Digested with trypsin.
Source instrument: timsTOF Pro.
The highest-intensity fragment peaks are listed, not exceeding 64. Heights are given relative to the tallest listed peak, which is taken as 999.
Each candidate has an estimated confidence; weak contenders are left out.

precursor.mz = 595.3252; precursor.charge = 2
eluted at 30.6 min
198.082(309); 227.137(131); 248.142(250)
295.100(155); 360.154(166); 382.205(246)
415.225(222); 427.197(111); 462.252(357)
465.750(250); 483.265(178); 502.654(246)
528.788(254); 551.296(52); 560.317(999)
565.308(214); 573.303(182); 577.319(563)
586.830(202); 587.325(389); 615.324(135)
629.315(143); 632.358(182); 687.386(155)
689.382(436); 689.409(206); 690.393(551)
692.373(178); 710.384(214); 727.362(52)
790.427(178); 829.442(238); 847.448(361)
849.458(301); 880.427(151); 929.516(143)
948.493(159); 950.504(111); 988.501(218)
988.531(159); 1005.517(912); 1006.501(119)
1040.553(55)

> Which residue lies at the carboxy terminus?
Lysine, K.

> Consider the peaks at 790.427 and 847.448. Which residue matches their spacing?
With a residue mass of 57.021, glycine (G) matches the gap of 57.021.

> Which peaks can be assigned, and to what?
462.25 → y4
632.36 → y6 +AV
689.38 → y7 +G
790.43 → y8 +T
847.45 → y9 +G
948.49 → y10 +T
1005.52 → y11 +G
829.44 → y9-18
415.23 → y9-18(2+)
465.75 → y10-18(2+)
382.21 → b5-18
710.38 → b9-18

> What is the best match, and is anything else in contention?
ALGTGTGAVIDSK (0.99)

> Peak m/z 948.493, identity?
mz=948.493; ion=y10; description=the last 10 residues (TGTGAVIDSK), charge 1+